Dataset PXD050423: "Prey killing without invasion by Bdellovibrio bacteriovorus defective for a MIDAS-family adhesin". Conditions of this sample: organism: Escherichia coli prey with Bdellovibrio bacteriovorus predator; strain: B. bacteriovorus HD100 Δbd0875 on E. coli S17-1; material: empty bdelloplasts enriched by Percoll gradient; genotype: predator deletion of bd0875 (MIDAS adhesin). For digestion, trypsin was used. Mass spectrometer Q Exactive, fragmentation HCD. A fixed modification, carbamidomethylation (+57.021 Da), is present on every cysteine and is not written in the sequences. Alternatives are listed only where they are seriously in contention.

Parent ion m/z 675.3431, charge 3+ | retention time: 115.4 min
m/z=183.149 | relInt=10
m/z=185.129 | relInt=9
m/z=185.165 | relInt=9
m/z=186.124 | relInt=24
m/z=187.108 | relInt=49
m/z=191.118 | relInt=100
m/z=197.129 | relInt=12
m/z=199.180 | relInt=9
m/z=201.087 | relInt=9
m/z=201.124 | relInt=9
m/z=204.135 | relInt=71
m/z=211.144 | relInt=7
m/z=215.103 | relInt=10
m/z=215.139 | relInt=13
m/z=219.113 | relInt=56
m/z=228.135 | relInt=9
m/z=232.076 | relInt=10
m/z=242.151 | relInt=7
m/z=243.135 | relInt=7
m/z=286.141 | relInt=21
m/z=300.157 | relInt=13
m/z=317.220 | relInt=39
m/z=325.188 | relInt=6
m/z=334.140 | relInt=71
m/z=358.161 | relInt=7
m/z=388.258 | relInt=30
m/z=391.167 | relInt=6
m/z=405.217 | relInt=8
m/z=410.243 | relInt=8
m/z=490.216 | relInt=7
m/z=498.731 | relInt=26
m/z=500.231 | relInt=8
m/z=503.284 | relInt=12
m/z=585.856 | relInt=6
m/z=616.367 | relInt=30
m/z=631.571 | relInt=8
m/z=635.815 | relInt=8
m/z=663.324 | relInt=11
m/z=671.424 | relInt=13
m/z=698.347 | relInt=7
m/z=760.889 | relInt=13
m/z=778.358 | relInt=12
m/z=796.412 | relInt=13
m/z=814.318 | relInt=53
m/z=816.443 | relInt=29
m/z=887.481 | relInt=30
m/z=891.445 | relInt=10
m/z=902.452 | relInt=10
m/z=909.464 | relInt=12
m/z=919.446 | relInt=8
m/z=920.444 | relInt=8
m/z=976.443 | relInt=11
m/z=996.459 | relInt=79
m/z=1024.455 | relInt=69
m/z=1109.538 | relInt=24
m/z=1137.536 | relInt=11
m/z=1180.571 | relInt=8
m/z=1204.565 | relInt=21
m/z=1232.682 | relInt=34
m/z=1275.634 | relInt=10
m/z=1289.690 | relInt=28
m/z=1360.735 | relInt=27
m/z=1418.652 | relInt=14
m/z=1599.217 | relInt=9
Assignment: unassigned